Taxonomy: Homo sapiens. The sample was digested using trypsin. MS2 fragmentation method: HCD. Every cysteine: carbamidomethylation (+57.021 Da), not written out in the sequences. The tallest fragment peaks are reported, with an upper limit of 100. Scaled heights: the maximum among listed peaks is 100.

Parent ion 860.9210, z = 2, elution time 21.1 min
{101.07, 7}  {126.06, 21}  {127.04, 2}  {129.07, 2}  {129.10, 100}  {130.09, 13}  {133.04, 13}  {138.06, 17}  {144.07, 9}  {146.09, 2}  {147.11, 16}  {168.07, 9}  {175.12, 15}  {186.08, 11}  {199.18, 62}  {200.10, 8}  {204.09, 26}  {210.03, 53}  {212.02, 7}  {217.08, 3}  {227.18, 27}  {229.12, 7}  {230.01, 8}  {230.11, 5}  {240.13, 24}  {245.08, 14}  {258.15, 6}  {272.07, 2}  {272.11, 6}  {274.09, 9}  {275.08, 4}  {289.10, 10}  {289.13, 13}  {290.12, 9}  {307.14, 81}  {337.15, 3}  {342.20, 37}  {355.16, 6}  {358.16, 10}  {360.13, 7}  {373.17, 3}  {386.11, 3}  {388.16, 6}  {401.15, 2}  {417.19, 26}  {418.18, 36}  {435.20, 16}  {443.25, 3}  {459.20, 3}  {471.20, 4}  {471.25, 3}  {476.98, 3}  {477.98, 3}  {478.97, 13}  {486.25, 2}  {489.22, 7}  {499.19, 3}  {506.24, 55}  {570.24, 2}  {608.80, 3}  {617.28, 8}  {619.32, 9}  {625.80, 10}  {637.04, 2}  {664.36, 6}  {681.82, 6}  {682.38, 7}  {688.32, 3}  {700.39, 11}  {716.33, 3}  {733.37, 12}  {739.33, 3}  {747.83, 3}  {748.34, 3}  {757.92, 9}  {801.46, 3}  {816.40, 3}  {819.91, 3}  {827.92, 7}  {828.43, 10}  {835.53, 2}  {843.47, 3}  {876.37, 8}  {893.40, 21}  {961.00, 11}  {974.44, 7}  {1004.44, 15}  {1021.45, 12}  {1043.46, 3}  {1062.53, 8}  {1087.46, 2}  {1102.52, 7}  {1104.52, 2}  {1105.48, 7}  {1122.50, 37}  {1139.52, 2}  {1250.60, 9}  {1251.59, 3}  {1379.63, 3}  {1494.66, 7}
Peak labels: 129.10 is y1-H2O; 307.14 is y2; 199.18 is a2; 506.24 is y4; 342.20 is b3; 1122.50 is y9; 418.18 is y3-NH3; 227.18 is b2; 417.19 is y3-H2O; 240.13 is internal EK-H2O; 893.40 is y7; 147.11 is y1; 435.20 is y3; 1004.44 is y8-NH3; 245.08 is internal DE; 289.13 is y2-H2O; 130.09 is y1-NH3; 133.04 is immonium C(cam); 1021.45 is y8; 733.37 is y6; 700.39 is b6; 289.10 is internal QC; 358.16 is internal LDE; 625.80 is y10++; 619.32 is y5; 1250.60 is y10; 290.12 is y2-NH3; 200.10 is internal AQ; 876.37 is y7-NH3; 1494.66 is y12; 1105.48 is y9-NH3; 682.38 is b6-H2O; 360.13 is internal AQC; 101.07 is immonium Q; 1102.52 is b9; 489.22 is y4-NH3; 229.12 is internal LD; 355.16 is internal DEK-H2O; 258.15 is internal EK; 388.16 is internal CNI; 681.82 is y11-NH3++; 230.11 is internal TQ; 373.17 is internal DEK; 1379.63 is y11; 217.08 is internal DE-CO; 747.83 is y12++; 459.20 is internal CNIA; 739.33 is y12-NH3++
Peptide call: LLDEKTQCNIAQCK (confidence 99%)
Modifications: only the fixed ones; Precursor mass error: -0.5 ppm; Share of listed intensity explained: 69%; Bonds covered: 12 of 13; Protein match: Dynein axonemal heavy chain 10 (DNAH10, Q8IVF4); Location: 3032-3045; Species: Homo sapiens; Precursor neutral mass: 1719.827 Da